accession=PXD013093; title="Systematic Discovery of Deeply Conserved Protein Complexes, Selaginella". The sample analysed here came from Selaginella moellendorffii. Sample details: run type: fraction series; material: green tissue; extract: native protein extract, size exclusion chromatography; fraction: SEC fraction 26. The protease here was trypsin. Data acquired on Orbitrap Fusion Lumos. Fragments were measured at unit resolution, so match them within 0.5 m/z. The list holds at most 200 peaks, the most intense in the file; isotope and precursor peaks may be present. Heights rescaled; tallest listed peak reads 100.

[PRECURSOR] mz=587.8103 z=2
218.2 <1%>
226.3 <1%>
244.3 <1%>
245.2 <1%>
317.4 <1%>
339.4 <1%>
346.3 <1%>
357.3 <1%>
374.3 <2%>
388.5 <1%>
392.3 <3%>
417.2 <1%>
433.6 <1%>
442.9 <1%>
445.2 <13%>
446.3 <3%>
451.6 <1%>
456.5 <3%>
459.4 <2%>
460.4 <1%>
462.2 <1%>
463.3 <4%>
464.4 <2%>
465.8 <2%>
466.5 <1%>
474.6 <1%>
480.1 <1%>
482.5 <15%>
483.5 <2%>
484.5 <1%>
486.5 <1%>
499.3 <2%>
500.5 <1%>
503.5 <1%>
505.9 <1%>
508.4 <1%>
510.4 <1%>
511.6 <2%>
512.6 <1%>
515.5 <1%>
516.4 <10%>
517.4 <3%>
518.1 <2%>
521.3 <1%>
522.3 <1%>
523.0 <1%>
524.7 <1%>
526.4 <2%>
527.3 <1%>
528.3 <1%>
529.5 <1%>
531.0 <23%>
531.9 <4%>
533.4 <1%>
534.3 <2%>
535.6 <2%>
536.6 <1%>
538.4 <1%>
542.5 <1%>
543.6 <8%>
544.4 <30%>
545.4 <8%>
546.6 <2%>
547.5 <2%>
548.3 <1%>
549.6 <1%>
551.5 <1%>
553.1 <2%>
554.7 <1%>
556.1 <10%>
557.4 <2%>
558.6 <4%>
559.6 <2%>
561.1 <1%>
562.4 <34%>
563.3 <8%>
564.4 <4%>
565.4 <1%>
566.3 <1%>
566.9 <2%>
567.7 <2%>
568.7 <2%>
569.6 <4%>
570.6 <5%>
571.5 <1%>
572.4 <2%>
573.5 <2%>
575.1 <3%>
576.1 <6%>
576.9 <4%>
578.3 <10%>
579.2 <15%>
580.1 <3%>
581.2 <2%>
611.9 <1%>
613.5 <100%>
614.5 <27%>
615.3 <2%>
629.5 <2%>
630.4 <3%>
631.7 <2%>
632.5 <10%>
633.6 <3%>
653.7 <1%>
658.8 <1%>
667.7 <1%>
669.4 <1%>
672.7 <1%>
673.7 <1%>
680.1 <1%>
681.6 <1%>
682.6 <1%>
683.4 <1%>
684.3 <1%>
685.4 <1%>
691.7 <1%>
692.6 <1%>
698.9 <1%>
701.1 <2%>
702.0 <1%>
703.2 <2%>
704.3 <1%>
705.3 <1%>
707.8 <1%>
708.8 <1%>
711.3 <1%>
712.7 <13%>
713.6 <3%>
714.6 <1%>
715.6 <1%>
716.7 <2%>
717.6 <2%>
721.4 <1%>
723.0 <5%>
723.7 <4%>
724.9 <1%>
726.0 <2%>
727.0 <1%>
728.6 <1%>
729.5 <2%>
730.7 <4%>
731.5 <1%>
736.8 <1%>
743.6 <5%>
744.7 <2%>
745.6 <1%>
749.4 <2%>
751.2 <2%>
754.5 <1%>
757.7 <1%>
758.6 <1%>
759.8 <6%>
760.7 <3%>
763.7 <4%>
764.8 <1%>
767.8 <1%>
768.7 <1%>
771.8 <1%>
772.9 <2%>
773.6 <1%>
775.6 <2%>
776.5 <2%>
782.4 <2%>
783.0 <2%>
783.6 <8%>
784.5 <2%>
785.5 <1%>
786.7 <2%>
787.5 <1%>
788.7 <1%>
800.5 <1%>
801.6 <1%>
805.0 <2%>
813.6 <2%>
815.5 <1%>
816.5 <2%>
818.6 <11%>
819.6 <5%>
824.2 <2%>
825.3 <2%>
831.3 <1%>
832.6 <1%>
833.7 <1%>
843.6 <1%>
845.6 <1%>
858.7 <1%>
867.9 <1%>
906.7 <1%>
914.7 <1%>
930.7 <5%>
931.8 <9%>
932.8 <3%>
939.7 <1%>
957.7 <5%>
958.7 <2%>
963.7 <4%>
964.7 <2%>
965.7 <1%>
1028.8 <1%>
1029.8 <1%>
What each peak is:
613.5: y6
562.4: b5
544.4: b5-H2O
614.5: y6 M+1
579.2: prec-H2O 2+
712.7: y7
445.2: b4-H2O
516.4: y5
783.6: y8
563.3: b5 M+1
545.4: b5-H2O M+1
957.7: b9
930.7: y9
463.3: b4
713.6: y7 M+1
392.3: b3
517.4: y5 M+1
784.5: y8 M+1
958.7: b9 M+1
464.4: b4 M+1
Ranking:
* EDFAVPQAVAK, almost certain
PTMs: none | Calculated mass: 1173.6030 Da | Precursor error: +2.6 ppm | Share of listed intensity explained: 43% | Bond coverage: 6 of 10 | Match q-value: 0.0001